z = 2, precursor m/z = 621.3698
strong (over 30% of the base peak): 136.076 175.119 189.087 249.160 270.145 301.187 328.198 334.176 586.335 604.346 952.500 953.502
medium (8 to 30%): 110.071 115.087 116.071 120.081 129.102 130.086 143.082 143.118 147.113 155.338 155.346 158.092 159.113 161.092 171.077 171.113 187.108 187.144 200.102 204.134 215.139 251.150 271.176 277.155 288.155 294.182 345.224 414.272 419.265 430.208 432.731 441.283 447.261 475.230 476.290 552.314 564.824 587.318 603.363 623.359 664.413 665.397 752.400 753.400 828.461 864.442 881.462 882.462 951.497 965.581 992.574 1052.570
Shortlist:
#1 LYTSLHLLPGK | 90%
Calculated monoisotopic mass: 1240.7180 Da | Mass error: +5.7 ppm | Bond coverage: 7 of 10 | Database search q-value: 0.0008 | Protein match: Pre-rRNA-processing protein RIX1 (A0A0F7SSB5) | Protein's organism: Phaffia rhodozyma | Observed mass: 1240.725 Da | Order taken from the database: T3-L5, H6-L7
Peak annotations: immonium H at 110.071; y1-H2O at 129.102; y1-NH3 at 130.086; immonium Y at 136.076; y1 at 147.113; y2-NH3 at 187.108; y2 at 204.134; a2 at 249.160; b2 at 277.155; y3 at 301.187; y4 at 414.272; y10++ at 564.824; y6 at 664.413; b7 at 828.461; y9 at 965.581

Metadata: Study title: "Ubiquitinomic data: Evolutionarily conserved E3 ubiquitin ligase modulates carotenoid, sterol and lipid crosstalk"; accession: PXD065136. This sample is of Phaffia rhodozyma origin. Sample details: strain: CBS 6938; material: cells; time: 12 h culture; extract: K-ε-GG ubiquitin remnant peptide enrichment. The peptides come from proteins digested with trypsin. Spectra were recorded on Q Exactive HF-X using HCD fragmentation.